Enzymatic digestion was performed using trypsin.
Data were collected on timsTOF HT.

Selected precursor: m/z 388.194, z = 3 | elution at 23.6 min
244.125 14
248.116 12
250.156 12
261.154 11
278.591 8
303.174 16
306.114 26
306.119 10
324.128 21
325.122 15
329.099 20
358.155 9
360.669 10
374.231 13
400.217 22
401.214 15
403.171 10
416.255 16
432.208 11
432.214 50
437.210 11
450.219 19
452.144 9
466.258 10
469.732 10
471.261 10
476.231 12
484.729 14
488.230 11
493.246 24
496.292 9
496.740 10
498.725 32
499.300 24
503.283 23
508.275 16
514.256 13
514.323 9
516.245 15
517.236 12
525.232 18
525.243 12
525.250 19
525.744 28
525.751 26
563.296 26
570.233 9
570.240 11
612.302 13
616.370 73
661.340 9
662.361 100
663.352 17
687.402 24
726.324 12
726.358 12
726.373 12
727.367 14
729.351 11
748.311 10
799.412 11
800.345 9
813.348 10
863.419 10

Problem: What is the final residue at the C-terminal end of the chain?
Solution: Arginine (R)

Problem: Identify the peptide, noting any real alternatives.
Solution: LGEHYM[Oxidation]LQR
Reliability: 0.99
Other candidates: n/a

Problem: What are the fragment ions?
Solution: 662.361 -> y5-CH4SO, 432.214 -> y6++, 563.296 -> y4, 493.246 -> y8-CH4SO++, 499.300 -> y4-CH4SO, 416.255 -> y3, 303.174 -> y2, 516.245 -> y8-H2O++, 726.358 -> y5, 525.243 -> y8++, 488.230 -> y7-NH3++, 437.210 -> b4, 863.419 -> y6, 496.740 -> y7++